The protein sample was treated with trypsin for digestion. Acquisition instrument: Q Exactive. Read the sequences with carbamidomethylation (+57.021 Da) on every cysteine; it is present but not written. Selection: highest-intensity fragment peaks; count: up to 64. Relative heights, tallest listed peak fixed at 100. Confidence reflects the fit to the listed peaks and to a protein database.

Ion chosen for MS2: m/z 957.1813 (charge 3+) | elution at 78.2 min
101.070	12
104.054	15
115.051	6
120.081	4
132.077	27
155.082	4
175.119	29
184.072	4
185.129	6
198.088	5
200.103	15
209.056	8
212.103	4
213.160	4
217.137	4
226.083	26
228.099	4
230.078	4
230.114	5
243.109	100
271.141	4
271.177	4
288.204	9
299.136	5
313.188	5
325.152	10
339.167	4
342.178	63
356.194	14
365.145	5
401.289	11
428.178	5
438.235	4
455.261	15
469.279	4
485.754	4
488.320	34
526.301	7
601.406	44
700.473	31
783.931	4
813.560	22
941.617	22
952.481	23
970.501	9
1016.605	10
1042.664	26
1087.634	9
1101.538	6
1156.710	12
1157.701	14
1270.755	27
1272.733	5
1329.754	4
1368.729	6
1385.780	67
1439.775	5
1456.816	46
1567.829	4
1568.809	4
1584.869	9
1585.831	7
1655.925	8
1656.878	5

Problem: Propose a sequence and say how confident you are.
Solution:
1. NQVLAQSGTAMLAQAN(+0.98)NNTQLVLSLLR | highly likely, 95%

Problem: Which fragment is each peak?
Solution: 243.109 [b2], 1385.780 [y12], 342.178 [b3], 1456.816 [y13], 601.406 [y5], 488.320 [y4], 700.473 [y6], 175.119 [y1], 1270.755 [y11], 1042.664 [y9], 226.083 [b2-NH3], 952.481 [b10-H2O], 941.617 [y8], 813.560 [y7], 104.054 [M immonium], 455.261 [b4], 200.103 [int(AQ)], 1156.710 [y10], 101.070 [Q immonium], 401.289 [y3], 325.152 [b3-NH3], 288.204 [y2], 1584.869 [y14], 970.501 [b10], 1655.925 [y15], 526.301 [b5], 1101.538 [b11], 185.129 [int(LA)], 230.114 [int(TQ)], 313.188 [int(LAQ)], 213.160 [int(VL)], 783.931 [y14-H2O^2], 271.177 [y2-NH3], 438.235 [b4-NH3], 230.078 [int(N(+0.98)N)], 212.103 [int(TQ-H2O)], 271.141 [int(AQA)]

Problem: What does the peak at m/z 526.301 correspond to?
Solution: m/z 526.301 is due to b5, that is, the first 5 residues (NQVLA), charge 1+.

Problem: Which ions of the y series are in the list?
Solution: y1, y2, y3, y4, y5, y6, y7, y8, y9, y10, y11, y12, y13, y14 and y15.